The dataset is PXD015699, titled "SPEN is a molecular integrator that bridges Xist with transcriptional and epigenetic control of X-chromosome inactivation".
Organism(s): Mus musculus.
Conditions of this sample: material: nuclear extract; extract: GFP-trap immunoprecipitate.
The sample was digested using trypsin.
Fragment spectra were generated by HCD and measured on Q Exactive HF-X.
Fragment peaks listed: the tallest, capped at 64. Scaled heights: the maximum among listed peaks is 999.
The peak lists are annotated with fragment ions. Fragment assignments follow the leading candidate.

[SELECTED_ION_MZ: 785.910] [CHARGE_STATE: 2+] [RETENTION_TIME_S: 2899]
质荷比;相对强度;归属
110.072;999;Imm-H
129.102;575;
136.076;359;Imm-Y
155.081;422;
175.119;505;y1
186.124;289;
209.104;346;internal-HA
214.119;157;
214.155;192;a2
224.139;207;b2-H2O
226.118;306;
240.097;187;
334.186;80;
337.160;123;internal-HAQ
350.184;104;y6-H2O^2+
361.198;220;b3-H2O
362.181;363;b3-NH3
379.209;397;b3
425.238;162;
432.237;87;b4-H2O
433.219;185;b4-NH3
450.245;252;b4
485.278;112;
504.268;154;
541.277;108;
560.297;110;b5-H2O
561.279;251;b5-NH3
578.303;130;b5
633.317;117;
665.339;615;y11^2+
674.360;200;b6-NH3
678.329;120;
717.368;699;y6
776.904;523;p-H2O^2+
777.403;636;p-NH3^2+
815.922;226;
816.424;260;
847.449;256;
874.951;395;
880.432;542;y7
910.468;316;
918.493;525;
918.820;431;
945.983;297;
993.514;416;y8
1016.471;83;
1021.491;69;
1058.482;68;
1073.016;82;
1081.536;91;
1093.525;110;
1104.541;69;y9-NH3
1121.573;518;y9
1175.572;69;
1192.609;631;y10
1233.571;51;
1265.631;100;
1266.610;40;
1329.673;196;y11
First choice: QLHAQLYPTWSAR
Assignment confidence: very high
Alternative assignments: none close
PTMs: none; Formula: C72H107N21O19; Intensity explained: 61%; Cleavages seen: 7 of 12; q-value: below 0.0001; Source protein: Transcription factor 7-like 1 (Tcf7l1, Q9Z1J1); Residues: 400-412; Neutral mass: 1569.805 Da